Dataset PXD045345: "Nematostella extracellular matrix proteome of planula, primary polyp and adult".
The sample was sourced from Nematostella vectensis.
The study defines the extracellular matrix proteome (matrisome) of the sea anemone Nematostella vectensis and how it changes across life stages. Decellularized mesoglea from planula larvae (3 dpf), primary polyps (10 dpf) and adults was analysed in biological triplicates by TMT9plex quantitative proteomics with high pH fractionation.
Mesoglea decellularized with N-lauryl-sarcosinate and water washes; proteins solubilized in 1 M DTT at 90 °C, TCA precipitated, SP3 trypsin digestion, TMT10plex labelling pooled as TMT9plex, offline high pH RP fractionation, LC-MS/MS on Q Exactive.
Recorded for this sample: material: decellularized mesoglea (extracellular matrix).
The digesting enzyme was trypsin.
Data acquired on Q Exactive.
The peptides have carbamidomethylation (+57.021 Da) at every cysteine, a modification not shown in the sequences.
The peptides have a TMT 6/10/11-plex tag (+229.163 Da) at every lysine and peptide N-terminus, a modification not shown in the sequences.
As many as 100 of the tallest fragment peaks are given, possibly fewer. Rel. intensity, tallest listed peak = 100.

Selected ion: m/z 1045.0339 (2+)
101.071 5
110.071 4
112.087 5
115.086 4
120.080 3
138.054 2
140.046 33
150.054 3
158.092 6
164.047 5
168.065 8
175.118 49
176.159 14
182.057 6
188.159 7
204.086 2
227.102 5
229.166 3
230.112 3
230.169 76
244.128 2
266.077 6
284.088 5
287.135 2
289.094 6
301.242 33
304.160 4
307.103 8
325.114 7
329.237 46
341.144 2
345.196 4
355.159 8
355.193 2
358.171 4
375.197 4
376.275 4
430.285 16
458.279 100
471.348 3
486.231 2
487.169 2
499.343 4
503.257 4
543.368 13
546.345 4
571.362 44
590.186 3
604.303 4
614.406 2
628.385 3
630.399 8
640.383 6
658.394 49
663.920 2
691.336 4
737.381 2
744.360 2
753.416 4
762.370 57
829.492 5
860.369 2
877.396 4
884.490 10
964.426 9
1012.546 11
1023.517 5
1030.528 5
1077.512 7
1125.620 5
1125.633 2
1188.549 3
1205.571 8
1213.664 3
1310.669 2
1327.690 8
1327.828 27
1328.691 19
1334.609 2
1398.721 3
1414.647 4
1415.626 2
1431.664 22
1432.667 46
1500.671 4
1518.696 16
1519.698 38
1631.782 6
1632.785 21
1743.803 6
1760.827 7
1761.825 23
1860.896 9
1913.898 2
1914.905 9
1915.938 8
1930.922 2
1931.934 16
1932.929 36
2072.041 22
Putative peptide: VEISPEQLSDASTQAER [99%]
Cleavages seen: 16 of 16
Protein: MPN domain-containing protein (NEMVEDRAFT_v1g191257, A7SM50)
Location: 59-75
Taxon: Nematostella vectensis
Observed mass: 2088.053 Da
What each peak is: 458.279 b2; 230.169 tag ion; 762.370 y7; 658.394 b4; 175.118 y1; 329.237 b1; 571.362 b3; 301.242 a1; 1431.664 y13; 430.285 a2; 1518.696 y14; 543.368 a3; 1012.546 b7; 884.490 b6; 964.426 y9; 630.399 a4; 355.159 internal PEQ; 1327.690 b10; 1205.571 y11; 1077.512 y10; 1760.827 y16; 640.383 b4-H2O; 1631.782 y15; 158.092 y1-NH3; 1743.803 y16-NH3; 112.087 immonium R-NH3; 227.102 internal PE; 101.071 immonium Q; 503.257 y4; 877.396 y8; 358.171 y3-NH3; 375.197 y3; 604.303 y5; 304.160 y2; 1414.647 y13-NH3; 691.336 y6; 1398.721 b11; 1188.549 y11-NH3; 230.112 internal TQ; 486.231 y4-NH3; 1125.633 b8; 860.369 y8-NH3; 287.135 y2-NH3; 1334.609 y12; 744.360 y7-H2O; 1310.669 b10-NH3